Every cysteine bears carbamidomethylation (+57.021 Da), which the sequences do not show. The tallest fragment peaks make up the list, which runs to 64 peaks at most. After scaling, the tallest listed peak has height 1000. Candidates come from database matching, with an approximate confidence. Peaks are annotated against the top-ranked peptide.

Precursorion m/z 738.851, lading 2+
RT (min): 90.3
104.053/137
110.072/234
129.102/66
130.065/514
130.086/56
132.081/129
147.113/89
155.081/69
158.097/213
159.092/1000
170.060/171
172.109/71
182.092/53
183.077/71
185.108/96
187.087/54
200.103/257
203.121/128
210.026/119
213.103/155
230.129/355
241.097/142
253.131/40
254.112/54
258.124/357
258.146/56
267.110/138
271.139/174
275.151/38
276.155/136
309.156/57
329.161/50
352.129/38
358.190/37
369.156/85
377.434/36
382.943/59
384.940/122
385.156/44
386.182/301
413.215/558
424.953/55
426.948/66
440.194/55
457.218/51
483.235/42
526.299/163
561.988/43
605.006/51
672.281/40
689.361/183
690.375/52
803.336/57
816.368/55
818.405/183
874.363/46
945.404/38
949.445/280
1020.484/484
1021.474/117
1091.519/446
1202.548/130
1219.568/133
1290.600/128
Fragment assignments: 104.05 immonium M, 110.07 immonium H, 129.10 y1-H2O, 130.09 y1-NH3, 147.11 y1, 159.09 immonium W, 172.11 int. AQ-CO, 200.10 int. AQ, 230.13 a2, 258.12 b2, 258.15 y2-H2O, 267.11 int. HE, 271.14 int. AQA, 276.16 y2, 358.19 a3, 369.16 b3-NH3, 386.18 b3, 413.22 y3, 440.19 b4-NH3, 457.22 b4, 526.30 y4, 689.36 y5, 818.41 y6, 949.45 y7, 1020.48 y8, 1091.52 y9, 1202.55 y10-NH3, 1219.57 y10
Suggested sequence: WAQAAMEYIHEK 0.50 or WAQAAMEYLHEK 0.50
I/L variants: identical fragment masses.
Precursor neutral mass: 1475.687 Da

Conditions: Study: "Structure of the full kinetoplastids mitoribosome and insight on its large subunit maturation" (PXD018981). Organisms in this study: Leishmania tarentolae and Trypanosoma cruzi cruzi. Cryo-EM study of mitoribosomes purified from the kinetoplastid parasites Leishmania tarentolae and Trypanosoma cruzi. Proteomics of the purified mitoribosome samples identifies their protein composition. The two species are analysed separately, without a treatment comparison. Protease for the digest: trypsin. Instrument for these spectra: Q Exactive.